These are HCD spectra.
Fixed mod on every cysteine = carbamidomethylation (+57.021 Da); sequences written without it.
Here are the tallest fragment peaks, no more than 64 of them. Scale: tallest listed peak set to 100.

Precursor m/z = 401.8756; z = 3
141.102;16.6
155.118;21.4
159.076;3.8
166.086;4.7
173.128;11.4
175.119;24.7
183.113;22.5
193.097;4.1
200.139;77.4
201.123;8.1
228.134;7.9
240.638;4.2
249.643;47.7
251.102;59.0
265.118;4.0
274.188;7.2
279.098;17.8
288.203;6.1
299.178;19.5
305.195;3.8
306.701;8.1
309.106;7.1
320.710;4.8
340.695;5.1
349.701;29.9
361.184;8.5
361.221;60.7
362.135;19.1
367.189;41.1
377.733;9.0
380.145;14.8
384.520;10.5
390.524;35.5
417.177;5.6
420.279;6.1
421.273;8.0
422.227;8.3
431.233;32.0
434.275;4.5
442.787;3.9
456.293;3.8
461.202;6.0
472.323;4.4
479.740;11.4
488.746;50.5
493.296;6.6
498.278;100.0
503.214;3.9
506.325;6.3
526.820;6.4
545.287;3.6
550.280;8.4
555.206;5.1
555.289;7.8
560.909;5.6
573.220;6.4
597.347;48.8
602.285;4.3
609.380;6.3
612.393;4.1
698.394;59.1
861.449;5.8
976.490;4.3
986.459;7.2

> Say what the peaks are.
y1 175.119, y2 274.188, y3 361.221, y4 498.278, y4(2+) 249.643, y5 597.347, y5(2+) 299.178, y6 698.394, y6(2+) 349.701, y7 861.449, y7(2+) 431.233, y8 976.490, y8(2+) 488.746, y9(2+) 545.287, b2 228.134, y4-H2O(2+) 240.638, y6-H2O(2+) 340.695, y7-H2O(2+) 422.227, y8-H2O(2+) 479.740, a2 200.139, int. TV-CO 173.128, int. TV-H2O 183.113, int. TV 201.123, int. DY-CO 251.102, int. YT 265.118, int. DY 279.098, int. DYT-H2O 362.135, int. DYT 380.145

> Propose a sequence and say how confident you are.
NIDYTVHSVR [almost certain]

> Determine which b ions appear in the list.
b2.